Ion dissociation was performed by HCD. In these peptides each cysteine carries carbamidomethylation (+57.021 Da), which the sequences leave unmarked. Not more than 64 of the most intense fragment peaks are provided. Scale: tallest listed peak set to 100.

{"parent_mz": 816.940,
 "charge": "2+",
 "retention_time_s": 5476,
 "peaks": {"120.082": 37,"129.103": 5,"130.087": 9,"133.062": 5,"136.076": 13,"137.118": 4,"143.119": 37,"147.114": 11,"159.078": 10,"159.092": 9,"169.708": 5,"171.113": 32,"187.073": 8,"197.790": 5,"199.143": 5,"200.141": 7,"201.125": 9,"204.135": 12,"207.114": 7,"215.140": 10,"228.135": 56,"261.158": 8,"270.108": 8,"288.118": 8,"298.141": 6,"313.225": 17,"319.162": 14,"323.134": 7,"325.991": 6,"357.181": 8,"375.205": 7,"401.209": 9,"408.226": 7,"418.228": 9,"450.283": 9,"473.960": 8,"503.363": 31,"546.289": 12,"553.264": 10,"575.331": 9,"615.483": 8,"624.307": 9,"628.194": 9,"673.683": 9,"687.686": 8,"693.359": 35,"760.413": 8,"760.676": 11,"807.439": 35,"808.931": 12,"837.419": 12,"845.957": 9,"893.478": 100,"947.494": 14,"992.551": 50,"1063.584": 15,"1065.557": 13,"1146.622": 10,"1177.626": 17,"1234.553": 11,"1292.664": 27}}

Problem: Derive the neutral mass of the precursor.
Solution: M = (m/z − 1.00728) × 2 = 1631.865 Da.

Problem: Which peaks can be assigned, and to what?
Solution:
147.11 y1 +K
204.14 y2 +G
319.16 y3 +D
418.23 y4 +V
546.29 y5 +Q
693.36 y6 +F
893.48 y8 +SL
992.55 y9 +V
1063.58 y10 +A
1177.63 y11 +N
1292.66 y12 +D
171.11 b2 +VA
228.14 b3 +G
129.10 y1-18
130.09 y1-17
401.21 y4-17
553.26 b6-17
624.31 b7-17
143.12 a2
200.14 a3
201.13 internal-SL
357.18 internal-AGLD
375.21 internal-FQV
120.08 imm. F

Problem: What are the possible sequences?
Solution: VAGLDNAVSLFQVDGK
P(correct): 99%

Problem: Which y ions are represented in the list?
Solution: y1, y2, y3, y4, y5, y6, y8, y9, y10, y11 and y12.